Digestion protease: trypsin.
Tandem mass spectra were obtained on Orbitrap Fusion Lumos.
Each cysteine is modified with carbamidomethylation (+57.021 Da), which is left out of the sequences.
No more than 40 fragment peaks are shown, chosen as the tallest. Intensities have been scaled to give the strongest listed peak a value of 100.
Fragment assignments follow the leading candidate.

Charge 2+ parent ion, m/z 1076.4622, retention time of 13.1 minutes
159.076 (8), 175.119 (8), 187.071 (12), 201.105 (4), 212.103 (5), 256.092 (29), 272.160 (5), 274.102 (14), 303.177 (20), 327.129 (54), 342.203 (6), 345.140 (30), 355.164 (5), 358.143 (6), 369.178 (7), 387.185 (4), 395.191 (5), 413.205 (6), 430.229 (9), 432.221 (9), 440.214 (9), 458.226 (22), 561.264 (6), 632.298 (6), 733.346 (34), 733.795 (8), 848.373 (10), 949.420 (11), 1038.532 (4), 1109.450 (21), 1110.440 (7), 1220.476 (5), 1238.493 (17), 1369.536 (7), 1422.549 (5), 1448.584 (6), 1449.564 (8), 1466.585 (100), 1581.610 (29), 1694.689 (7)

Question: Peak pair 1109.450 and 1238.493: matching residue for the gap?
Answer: Gap of 129.043 observed, consistent with residue mass 129.043 for glutamate (E).

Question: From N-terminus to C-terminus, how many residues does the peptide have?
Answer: A total of 19 residues.

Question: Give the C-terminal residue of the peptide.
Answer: Arginine, symbol R.

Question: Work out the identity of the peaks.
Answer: 159.076 (a2); 175.119 (y1); 187.071 (b2); 256.092 (b3-H2O); 272.160 (internal-SAL); 274.102 (b3); 303.177 (y2); 327.129 (b4-H2O); 342.203 (internal-LLD); 345.140 (b4); 358.143 (internal-PME); 430.229 (a5); 432.221 (y3); 440.214 (b5-H2O); 458.226 (b5); 561.264 (y4); 632.298 (y5); 733.346 (y6); 733.795 (y12^2+); 848.373 (y7); 949.420 (y8); 1109.450 (y9); 1220.476 (y10-H2O); 1238.493 (y10); 1369.536 (y11); 1448.584 (y12-H2O); 1449.564 (y12-NH3); 1466.585 (y12); 1581.610 (y13); 1694.689 (y14)

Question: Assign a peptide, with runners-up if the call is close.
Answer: DASALLDPMECTDTAEEQR (99%)

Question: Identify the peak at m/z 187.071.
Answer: Peak m/z 187.071 -> b2: the first 2 residues (DA), charge 1+.

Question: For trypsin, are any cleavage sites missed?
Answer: There are none.

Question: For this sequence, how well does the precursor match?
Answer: We calculate m/z 1076.4621, so the error is +0.1 ppm.

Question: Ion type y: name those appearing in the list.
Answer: y1, y2, y3, y4, y5, y6, y7, y8, y9, y10, y11, y12, y13 and y14.